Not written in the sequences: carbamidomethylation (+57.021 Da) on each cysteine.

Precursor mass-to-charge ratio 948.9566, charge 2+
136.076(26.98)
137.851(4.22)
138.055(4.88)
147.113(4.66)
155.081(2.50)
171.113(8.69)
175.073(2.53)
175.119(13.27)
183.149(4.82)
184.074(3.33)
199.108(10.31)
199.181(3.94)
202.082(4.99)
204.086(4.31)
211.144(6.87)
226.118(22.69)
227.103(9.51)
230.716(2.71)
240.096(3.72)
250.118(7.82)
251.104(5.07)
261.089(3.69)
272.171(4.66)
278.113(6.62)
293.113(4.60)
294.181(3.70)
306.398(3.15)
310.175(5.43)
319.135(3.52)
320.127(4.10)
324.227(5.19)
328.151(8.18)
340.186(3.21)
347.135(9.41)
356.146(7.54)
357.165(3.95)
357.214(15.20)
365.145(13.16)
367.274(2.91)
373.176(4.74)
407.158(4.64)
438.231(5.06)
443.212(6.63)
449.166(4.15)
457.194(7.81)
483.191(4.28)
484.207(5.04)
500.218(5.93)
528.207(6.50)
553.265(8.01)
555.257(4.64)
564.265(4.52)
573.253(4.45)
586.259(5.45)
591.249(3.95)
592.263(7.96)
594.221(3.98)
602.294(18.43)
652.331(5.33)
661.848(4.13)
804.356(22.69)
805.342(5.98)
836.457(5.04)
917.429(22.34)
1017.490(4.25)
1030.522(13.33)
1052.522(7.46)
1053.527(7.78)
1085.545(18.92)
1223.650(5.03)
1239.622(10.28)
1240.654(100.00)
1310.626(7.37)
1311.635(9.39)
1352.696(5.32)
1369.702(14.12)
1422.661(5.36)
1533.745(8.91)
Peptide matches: {"YSNYEPLLISDTYYR": "99%"}
Mods: none
Elemental formula: C88H125N19O28
Explained intensity: 53%
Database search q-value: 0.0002
Observed mass: 1895.899 Da
Residues whose order the peaks leave open: Y1-S2, P6-L7, S10-D11, T12-Y14
Marked peaks: 175.119 = y1 +R; 602.294 = y4 +TYY; 804.356 = y6 +SD; 917.429 = y7 +I; 1030.522 = y8 +L; 1240.654 = y10 +PL; 1369.702 = y11 +E; 251.104 = b2 +YS; 365.145 = b3 +N; 528.207 = b4 +Y; 1223.650 = y10-NH3; 1352.696 = y11-NH3; 347.135 = b3-H2O; 500.218 = a4; 183.149 = internal PL-CO; 199.108 = internal EP-CO; 202.082 = internal SN; 211.144 = internal PL; 227.103 = internal EP; 250.118 = internal NY-CO; 278.113 = internal NY; 293.113 = internal YE; 324.227 = internal PLL; 340.186 = internal EPL; 407.158 = internal NYE; 136.076 = Y immonium

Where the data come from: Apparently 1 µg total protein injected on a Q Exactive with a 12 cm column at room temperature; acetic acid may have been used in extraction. The proteins were cleaved with trypsin. Frag. method: HCD.